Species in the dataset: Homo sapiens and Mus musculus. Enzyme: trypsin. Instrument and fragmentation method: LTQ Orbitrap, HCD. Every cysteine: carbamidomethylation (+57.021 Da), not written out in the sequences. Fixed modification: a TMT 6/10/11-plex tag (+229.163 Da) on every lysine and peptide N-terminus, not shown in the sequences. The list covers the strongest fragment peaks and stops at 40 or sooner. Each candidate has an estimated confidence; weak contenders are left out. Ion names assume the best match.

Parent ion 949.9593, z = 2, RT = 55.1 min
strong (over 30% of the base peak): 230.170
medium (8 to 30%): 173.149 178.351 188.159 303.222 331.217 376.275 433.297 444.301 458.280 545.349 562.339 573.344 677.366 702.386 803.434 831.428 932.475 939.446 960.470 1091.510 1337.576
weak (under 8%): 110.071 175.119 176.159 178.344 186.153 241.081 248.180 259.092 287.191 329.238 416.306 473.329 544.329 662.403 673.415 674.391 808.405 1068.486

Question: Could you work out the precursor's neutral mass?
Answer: Subtract 1.00728 from the m/z and multiply the result by 2: 1897.904 Da.

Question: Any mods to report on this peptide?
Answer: The answer is no.

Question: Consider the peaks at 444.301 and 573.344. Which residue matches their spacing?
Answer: The interval measures 129.043 and matches glutamate (E), residue mass 129.043.

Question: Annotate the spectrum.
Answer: 376.275: y1, 433.297: y2, 562.339: y3, 677.366: y4, 808.405: y5, 939.446: y6, 1068.486: y7, 331.217: b1, 444.301: b2, 573.344: b3, 702.386: b4, 831.428: b5, 960.470: b6, 1091.510: b7, 1337.576: b9, 544.329: y3-H2O, 303.222: a1, 416.306: a2, 545.349: a3, 674.391: a4, 803.434: a5, 932.475: a6, 241.081: int. EE-H2O, 259.092: int. EE, 230.170: intact tag

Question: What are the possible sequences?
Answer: TLEEEEMMDEGK
Match confidence: firm, 99%
Not ruled out: none close

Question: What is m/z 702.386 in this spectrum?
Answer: The peak at m/z 702.386 is assigned to b4, which represents the first 4 residues (TLEE), charge 1+.